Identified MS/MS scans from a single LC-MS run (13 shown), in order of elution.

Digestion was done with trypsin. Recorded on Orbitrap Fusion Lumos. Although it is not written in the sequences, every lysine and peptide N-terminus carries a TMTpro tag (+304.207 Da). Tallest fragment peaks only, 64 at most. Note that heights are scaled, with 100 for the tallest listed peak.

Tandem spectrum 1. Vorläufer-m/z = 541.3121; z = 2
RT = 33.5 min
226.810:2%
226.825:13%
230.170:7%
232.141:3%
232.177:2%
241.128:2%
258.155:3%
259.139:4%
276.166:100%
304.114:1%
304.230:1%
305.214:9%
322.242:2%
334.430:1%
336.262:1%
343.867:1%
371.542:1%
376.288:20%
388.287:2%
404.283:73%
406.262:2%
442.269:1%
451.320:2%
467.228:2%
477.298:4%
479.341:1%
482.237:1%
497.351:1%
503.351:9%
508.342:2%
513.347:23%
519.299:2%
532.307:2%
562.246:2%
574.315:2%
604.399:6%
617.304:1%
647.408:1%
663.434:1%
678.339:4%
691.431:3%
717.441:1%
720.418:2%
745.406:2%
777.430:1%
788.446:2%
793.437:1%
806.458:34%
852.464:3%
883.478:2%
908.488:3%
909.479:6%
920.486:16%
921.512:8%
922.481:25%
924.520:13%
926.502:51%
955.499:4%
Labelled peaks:
276.166,y2 +TR
678.339,y6
404.283,b1 +V
503.351,b2 +V
604.399,b3 +T
691.431,b4 +S
806.458,b5 +D
258.155,y2-H2O
259.139,y2-NH3
562.246,y5-NH3
788.446,b5-H2O
376.288,a1
663.434,a4
532.307,precursor-H2O²⁺
304.114,internal TSD
305.214,tag ion
Leading candidate: VVTSDTR
Certainty: 90%
Other candidates: -

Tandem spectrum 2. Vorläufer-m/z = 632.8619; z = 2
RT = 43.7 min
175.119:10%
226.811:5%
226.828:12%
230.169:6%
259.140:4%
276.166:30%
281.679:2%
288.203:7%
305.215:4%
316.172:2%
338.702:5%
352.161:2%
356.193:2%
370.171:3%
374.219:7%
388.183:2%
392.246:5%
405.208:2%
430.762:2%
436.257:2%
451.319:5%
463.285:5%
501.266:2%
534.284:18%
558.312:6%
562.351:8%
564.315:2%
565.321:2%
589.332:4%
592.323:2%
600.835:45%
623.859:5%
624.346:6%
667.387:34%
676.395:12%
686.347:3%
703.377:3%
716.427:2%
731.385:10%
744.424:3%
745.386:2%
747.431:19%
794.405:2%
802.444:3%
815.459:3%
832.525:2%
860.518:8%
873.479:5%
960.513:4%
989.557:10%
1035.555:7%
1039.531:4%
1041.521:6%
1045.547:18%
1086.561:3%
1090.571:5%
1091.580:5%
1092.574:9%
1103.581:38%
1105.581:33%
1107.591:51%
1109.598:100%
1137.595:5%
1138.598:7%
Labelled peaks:
175.119,y1 +R
276.166,y2 +T
405.208,y3 +E
589.332,y5 +AI
703.377,y6 +N
802.444,y7 +V
873.479,y8 +A
392.246,b1 +S
463.285,b2 +A
562.351,b3 +V
676.395,b4 +N
747.431,b5 +A
860.518,b6 +I
989.557,b7 +E
259.140,y2-NH3
388.183,y3-NH3
501.266,y4-NH3
686.347,y6-NH3
832.525,a6
623.859,precursor-H2O²⁺
624.346,precursor-NH3²⁺
356.193,internal AVNA
305.215,tag ion
Leading candidate: SAVNAIETR
Certainty: 99%
Other candidates: -

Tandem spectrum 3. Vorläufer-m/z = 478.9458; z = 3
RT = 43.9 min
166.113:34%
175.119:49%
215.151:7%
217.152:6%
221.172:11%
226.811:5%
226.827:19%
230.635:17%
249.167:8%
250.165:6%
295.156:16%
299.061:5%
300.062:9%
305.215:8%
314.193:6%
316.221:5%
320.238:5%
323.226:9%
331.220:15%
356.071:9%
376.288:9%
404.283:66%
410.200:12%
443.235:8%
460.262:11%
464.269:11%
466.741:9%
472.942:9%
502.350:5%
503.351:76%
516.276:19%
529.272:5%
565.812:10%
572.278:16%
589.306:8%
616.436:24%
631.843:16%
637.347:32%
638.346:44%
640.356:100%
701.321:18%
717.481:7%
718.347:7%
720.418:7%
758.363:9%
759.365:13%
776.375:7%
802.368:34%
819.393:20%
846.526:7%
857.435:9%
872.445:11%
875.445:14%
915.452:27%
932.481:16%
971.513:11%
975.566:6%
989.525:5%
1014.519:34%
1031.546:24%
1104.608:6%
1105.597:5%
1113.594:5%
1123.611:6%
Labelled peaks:
175.119,y1 +R
331.220,y2 +R
166.113,y2²⁺
460.262,y3 +E
230.635,y3²⁺
589.306,y4 +E
295.156,y4²⁺
718.347,y5 +E
819.393,y6 +T
410.200,y6²⁺
932.481,y7 +L
466.741,y7²⁺
1031.546,y8 +V
516.276,y8²⁺
404.283,b1 +V
503.351,b2 +V
616.436,b3 +L
717.481,b4 +T
846.526,b5 +E
975.566,b6 +E
1104.608,b7 +E
314.193,y2-NH3
443.235,y3-NH3
572.278,y4-NH3
701.321,y5-NH3
802.368,y6-NH3
915.452,y7-NH3
1014.519,y8-NH3
376.288,a1
472.942,precursor-H2O³⁺
305.215,tag ion
Leading candidate: VVLTEEERR
Certainty: 99%
Other candidates: -

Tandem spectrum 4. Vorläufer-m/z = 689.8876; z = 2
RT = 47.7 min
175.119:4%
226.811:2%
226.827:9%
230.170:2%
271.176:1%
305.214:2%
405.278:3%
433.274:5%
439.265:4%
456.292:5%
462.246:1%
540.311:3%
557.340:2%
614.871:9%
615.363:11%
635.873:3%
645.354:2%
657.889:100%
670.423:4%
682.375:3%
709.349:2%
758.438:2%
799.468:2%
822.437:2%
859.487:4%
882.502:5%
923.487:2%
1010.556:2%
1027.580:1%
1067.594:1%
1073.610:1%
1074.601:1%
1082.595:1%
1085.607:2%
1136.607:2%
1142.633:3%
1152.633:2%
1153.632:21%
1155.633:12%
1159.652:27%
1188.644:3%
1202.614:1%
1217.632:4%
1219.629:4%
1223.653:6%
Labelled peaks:
175.119,y1 +R
456.292,y4 +PAI
557.340,y5 +T
670.423,y6 +I
799.468,y7 +E
433.274,b1 +Q
709.349,b3 +M[Oxidation]E
822.437,b4 +I
923.487,b5 +T
271.176,y2-NH3
439.265,y4-NH3
540.311,y5-NH3
882.502,y8-CH4SO
645.354,b3-CH4SO
758.438,b4-CH4SO
859.487,b5-CH4SO
1027.580,b7-CH4SO
405.278,a1
657.889,precursor-CH4SO²⁺
305.214,tag ion
Leading candidate: QM[Oxidation]EITPAIR
Certainty: 90%
Other candidates: -

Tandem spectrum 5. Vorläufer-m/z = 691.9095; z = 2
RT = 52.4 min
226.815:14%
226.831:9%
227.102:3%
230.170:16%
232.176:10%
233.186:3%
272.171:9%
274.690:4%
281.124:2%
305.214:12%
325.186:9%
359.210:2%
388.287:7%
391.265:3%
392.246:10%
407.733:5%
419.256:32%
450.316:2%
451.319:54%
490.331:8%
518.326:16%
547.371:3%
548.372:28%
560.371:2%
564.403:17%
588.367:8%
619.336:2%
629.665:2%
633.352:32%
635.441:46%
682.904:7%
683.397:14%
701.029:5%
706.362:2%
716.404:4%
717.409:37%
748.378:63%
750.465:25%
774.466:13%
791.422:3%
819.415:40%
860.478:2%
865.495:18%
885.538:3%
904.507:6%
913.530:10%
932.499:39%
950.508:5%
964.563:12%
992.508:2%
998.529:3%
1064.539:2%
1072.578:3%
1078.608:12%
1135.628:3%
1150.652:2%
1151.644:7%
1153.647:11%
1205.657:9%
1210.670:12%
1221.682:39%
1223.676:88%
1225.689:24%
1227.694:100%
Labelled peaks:
451.319,y1 +K
564.403,y2 +L
635.441,y3 +A
750.465,y4 +D
865.495,y5 +D
964.563,y6 +V
419.256,b1 +N
518.326,b2 +V
633.352,b3 +D
748.378,b4 +D
819.415,b5 +A
932.499,b6 +L
547.371,y2-NH3
391.265,a1
490.331,a2
791.422,a5
904.507,a6
682.904,precursor-H2O²⁺
683.397,precursor-NH3²⁺
305.214,tag ion
Leading candidate: NVDDALK
Certainty: 99%
Other candidates: -

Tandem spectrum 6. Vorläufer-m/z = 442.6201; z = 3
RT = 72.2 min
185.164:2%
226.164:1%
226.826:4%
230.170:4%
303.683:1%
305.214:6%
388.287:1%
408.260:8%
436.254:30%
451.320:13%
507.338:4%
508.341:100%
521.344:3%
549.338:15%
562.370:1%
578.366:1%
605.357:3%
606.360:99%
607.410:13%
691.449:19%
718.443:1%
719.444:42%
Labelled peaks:
451.320,y1 +K
226.164,y1²⁺
508.341,y2 +G
607.410,y3 +V
436.254,b1 +M
549.338,b2 +I
606.360,b3 +G
719.444,b4 +L
408.260,a1
521.344,a2
578.366,a3
691.449,a4
305.214,tag ion
Leading candidate: MIGLVGK
Certainty: 99%
Other candidates: -

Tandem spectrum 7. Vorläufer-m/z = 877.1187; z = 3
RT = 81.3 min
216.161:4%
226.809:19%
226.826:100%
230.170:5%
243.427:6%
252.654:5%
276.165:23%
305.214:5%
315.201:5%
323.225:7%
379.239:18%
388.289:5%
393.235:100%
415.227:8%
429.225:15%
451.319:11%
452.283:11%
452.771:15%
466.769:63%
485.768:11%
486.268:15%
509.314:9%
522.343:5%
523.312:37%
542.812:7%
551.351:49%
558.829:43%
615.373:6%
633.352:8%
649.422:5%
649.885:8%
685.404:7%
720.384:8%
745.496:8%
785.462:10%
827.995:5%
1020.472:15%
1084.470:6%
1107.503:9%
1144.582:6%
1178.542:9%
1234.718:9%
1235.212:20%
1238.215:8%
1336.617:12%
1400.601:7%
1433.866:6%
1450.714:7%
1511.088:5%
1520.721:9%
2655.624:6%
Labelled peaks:
276.165,y2 +TR
1084.470,y9
1400.601,y13
452.283,b1 +F
551.351,b2 +V
785.462,b4 +PH
393.235,b4²⁺
466.769,b5²⁺ +F
523.312,b6²⁺ +I
558.829,b7²⁺ +A
615.373,b8²⁺ +L
1020.472,y9-CH4SO
1107.503,y10-CH4SO
1178.542,y11-CH4SO
1336.617,y13-CH4SO
649.885,b9-H2O²⁺
685.404,b10-H2O²⁺
305.214,tag ion
Leading candidate: FVPHFIALSAASPYM[Oxidation]QGTDTR
Certainty: 90%
Other candidates: -

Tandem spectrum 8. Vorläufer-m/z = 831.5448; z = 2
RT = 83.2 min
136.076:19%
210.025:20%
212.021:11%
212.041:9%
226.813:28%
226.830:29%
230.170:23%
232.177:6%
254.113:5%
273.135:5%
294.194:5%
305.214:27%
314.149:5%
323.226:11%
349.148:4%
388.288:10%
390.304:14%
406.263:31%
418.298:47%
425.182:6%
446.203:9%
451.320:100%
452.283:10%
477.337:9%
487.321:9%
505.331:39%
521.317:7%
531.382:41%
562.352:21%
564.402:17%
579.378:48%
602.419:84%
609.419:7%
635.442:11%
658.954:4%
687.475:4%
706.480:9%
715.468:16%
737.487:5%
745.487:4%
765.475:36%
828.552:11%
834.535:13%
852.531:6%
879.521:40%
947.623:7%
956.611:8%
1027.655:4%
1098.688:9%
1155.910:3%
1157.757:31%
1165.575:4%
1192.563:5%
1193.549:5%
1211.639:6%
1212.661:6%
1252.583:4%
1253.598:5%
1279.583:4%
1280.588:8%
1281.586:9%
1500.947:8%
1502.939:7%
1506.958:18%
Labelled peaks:
451.320,y1 +K
564.402,y2 +L
635.442,y3 +A
706.480,y4 +A
834.535,y5 +Q
947.623,y6 +I
1157.757,y8 +PL
579.378,y8²⁺
406.263,b1 +T
505.331,b2 +V
715.468,b4 +PL
828.552,b5 +I
956.611,b6 +Q
1027.655,b7 +A
1098.688,b8 +A
487.321,b2-H2O
477.337,a2
687.475,a4
305.214,tag ion
Leading candidate: TVPLIQAALK
Certainty: 99%
Other candidates: -

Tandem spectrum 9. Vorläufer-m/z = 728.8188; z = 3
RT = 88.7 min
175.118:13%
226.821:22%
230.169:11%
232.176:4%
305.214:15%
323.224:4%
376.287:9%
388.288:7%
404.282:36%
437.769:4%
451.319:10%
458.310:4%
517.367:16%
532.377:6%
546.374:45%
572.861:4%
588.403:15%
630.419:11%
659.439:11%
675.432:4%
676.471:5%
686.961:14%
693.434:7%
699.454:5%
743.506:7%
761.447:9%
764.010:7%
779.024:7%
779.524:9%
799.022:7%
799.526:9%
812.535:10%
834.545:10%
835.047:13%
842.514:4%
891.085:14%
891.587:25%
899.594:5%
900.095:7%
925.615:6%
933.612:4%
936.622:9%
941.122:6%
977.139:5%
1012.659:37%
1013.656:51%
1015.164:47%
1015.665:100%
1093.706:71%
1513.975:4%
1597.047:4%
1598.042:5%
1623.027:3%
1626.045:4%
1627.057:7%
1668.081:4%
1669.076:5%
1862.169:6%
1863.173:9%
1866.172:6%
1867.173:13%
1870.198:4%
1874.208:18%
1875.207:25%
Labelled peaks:
175.118,y1 +R
699.454,y6
812.535,y7 +I
925.615,y8 +I
1093.706,y10 +PA
1597.047,y12 +AK
799.022,y12²⁺
1668.081,y13 +A
834.545,y13²⁺
891.085,y14²⁺ +L
404.282,b1 +V
517.367,b2 +L
588.403,b3 +A
659.439,b4 +A
546.374,b5²⁺ +K
630.419,b7²⁺ +PA
686.961,b8²⁺ +I
743.506,b9²⁺ +I
779.024,b10²⁺ +A
899.594,b12²⁺ +LQ
376.287,a1
305.214,tag ion
779.524,b10²⁺ isotope
799.526,y12²⁺ isotope
835.047,y13²⁺ isotope
891.587,y14²⁺ isotope
900.095,b12²⁺ isotope
1598.042,y12 isotope
1669.076,y13 isotope
Leading candidate: VLAAKPAIIALQIVR
Certainty: 99%
Other candidates: -

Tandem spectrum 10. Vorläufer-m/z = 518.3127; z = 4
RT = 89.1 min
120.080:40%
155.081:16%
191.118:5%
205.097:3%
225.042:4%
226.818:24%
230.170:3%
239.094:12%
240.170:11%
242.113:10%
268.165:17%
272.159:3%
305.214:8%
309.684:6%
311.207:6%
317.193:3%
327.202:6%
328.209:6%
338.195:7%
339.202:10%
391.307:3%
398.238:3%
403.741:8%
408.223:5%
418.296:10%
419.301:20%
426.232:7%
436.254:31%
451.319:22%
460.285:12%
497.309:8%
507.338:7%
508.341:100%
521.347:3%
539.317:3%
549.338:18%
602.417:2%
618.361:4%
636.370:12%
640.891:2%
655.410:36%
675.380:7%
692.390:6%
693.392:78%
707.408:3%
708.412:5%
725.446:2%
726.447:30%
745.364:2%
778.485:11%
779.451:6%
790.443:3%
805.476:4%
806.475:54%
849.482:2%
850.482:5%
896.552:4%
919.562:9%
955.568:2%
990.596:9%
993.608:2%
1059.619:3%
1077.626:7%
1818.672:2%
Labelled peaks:
451.319,y1 +K
508.341,y2 +G
655.410,y3 +F
328.209,y3²⁺
726.447,y4 +A
896.552,y6 +GI
993.608,y7 +P
497.309,y7²⁺
436.254,b1 +M
549.338,b2 +I
636.370,b3 +S
693.392,b4 +G
806.475,b5 +I
919.562,b6 +L
990.596,b7 +A
1077.626,b8 +S
618.361,b3-H2O
675.380,b4-H2O
1059.619,b8-H2O
521.347,a2
778.485,a5
155.081,internal PG
205.097,internal FG
242.113,internal SPG
268.165,internal PGI
272.159,internal LAS
339.202,internal PGIA
120.080,imm. F
305.214,tag ion
Leading candidate: MISGILASPGIAFGK
Certainty: 99%
Other candidates: -

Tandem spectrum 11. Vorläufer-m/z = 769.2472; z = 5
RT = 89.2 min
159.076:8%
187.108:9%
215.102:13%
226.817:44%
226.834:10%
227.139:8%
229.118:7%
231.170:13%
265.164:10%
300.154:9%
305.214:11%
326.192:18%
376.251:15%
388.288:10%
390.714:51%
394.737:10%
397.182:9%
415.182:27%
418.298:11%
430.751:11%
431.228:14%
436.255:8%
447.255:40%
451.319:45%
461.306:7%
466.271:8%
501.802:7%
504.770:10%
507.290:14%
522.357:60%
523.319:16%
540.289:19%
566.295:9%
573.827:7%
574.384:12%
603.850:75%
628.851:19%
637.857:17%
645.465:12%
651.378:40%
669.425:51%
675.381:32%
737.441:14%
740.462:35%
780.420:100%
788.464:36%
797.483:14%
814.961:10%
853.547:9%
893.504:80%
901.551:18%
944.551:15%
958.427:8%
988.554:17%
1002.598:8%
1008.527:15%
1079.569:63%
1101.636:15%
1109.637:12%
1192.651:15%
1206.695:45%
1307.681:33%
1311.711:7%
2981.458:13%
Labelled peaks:
451.319,y1 +K
522.357,y2 +A
669.425,y3 +F
740.462,y4 +A
853.547,y5 +I
436.255,b1 +M
507.290,b2 +A
675.381,b4 +PA
788.464,b5 +L
901.551,b6 +L
1002.598,b7 +T
397.182,internal PNNA
645.465,internal VIK
305.214,tag ion
Leading candidate: MAPALLTGNTIVIKPSEFTPNNAIAFAK
Certainty: 90%
Other candidates: -

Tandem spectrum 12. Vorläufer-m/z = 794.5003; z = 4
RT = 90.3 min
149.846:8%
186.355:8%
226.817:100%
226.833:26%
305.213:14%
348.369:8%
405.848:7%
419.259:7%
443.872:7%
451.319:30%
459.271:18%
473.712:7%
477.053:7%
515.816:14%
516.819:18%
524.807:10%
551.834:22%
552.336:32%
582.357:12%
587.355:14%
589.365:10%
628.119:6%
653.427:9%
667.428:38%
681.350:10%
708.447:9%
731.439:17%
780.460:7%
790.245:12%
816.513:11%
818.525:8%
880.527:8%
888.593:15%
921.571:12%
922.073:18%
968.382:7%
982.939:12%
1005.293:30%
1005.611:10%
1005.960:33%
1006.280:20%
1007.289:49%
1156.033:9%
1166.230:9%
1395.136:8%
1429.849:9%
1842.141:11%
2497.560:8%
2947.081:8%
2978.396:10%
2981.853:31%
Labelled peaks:
888.593,y5
816.513,y12²⁺
582.357,y13³⁺ +L
1842.141,y14 +P
921.571,y14²⁺
1166.230,y16²⁺ +GK
419.259,b1 +N
589.365,b3 +VA
731.439,b5 +AA
667.428,b8²⁺ +LGK
880.527,b12²⁺
2497.560,y18-H2O
790.245,precursor-NH3⁴⁺
305.213,tag ion
922.073,y14²⁺ isotope
Leading candidate: NVAAALGKPLSELTVTILAKPR
Certainty: 90%
Other candidates: -

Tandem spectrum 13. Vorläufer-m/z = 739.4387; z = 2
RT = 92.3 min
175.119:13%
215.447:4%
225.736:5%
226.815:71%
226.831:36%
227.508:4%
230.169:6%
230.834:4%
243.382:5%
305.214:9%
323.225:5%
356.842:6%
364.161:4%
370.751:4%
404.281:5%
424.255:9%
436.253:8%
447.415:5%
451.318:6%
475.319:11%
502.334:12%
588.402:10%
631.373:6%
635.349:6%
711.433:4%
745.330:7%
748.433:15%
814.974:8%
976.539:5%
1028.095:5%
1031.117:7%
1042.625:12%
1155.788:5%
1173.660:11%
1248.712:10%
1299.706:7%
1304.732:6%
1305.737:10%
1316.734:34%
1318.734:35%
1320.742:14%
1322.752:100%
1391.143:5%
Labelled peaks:
175.119,y1 +R
502.334,y4 +TLL
631.373,y5 +E
1042.625,y9
436.253,b1 +M
635.349,b3 +QA
748.433,b4 +L
976.539,b6 +VE
305.214,tag ion
Leading candidate: MQALVETLLR
Certainty: 99%
Other candidates: -